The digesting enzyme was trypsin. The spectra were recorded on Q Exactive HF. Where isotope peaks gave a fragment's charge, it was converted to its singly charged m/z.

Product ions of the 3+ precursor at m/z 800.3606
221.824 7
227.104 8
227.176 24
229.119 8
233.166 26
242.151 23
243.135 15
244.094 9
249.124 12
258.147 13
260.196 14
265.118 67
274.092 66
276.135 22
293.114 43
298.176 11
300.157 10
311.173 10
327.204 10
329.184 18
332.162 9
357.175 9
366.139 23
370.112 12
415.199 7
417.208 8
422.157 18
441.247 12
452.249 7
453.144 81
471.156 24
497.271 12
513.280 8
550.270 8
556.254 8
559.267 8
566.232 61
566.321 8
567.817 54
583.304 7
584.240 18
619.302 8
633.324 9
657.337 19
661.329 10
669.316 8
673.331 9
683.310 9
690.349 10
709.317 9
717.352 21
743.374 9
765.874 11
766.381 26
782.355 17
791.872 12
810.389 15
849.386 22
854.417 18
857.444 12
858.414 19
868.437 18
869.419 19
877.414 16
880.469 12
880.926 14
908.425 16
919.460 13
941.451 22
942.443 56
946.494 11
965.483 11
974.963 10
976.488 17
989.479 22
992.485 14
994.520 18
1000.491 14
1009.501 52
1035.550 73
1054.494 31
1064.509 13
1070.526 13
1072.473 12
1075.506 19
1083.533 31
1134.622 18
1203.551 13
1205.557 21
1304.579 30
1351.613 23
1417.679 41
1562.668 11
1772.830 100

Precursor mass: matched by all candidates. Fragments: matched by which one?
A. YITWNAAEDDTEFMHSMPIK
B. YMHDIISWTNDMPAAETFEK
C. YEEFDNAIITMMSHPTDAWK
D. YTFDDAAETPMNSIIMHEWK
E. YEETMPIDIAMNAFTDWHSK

(C)

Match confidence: very strong
Explained peaks: [(265.118, "a2"), (293.114, "b2"), (1417.679, "y12"), (1054.494, "y9-H2O"), (1304.579, "y11"), (941.451, "y8"), (989.479, "y17²⁺"), (717.352, "y6"), (858.414, "y15²⁺"), (422.157, "b3"), (854.417, "y7"), (1203.551, "y10"), (1072.473, "y9"), (765.874, "y13²⁺")]